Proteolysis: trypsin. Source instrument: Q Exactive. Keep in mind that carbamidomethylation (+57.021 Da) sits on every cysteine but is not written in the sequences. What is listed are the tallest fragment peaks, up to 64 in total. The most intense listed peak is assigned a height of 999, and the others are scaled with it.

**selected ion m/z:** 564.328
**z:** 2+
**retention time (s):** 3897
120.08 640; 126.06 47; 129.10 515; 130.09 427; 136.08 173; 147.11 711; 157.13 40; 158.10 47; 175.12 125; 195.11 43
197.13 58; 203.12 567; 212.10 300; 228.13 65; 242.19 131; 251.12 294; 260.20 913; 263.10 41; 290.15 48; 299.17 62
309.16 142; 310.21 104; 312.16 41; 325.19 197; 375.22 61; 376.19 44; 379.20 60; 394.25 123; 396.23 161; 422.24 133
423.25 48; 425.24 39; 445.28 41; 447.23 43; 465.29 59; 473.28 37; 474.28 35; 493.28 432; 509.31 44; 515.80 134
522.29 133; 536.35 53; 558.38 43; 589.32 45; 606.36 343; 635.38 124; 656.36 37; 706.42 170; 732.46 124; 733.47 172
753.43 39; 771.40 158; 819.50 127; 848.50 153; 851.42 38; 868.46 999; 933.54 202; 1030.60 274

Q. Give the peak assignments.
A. y1 +K at 147.11 | y2 +I at 260.20 | y3 +D at 375.22 | y4 +F at 522.29 | y5 +I at 635.38 | y6 +A at 706.42 | y7 +L at 819.50 | y8 +N at 933.54 | y9 +P at 1030.60 | y9^2 at 515.80 | b2 +PP at 195.11 | b3 +N at 309.16 | b4 +L at 422.24 | b5 +A at 493.28 | b6 +I at 606.36 | b7 +F at 753.43 | b8 +D at 868.46 | y1-18 at 129.10 | y1-17 at 130.09 | y2-18 at 242.19 | b8-17 at 851.42 | a4 at 394.25 | a5 at 465.29 | PN internal at 212.10 | NL internal at 228.13 | FD internal at 263.10 | NLA internal at 299.17 | PNL internal at 325.19 | IFD internal at 376.19 | PNLA internal at 396.23 | LAIF internal at 445.28 | AIFD internal at 447.23 | PNLAI internal at 509.31 | Imm-F at 120.08

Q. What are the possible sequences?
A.
* PPNLAIFDIK | near certain

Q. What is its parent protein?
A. Flagellar transcriptional regulator FtcR (bvrR, Q57AG9), residues 51 to 60.